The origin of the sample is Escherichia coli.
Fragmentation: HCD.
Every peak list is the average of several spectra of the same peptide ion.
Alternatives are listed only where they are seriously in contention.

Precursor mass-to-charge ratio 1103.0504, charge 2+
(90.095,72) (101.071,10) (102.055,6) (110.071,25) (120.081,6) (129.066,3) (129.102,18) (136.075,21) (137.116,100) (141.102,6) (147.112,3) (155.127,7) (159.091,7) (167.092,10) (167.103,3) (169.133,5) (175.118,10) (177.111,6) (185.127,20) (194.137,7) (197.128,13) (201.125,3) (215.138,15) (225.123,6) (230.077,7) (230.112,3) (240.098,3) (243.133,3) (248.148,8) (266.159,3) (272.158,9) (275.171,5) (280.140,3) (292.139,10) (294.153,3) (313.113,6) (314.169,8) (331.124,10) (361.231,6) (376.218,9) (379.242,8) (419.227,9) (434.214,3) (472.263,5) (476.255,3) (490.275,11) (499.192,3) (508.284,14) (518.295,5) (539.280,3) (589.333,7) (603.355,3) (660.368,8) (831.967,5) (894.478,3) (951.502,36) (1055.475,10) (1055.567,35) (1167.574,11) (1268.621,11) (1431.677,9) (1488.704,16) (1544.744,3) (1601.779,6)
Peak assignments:
- b2 +EL, 243.133
- b2-H2O, 225.123
- b4-H2O, 539.280
- a1, 102.055
- a2, 215.138
- immonium H, 110.071
- immonium Y, 136.075
Peptide: ELK[Carbamidomethyl]ELGYTSEPH[Carbamidomethyl]AAVAYR[Carbamidomethyl]
How sure: long shot
Close rivals: TLYVTGEESLQQVAM[Oxidation]RAHR (long shot); ELKE[Carbamidomethyl]LGYTSEPH[Carbamidomethyl]AAVAYR[Carbamidomethyl] (long shot); ELK[Carbamidomethyl]ELGYTSE[Carbamidomethyl]PHAAVAYR[Carbamidomethyl] (long shot)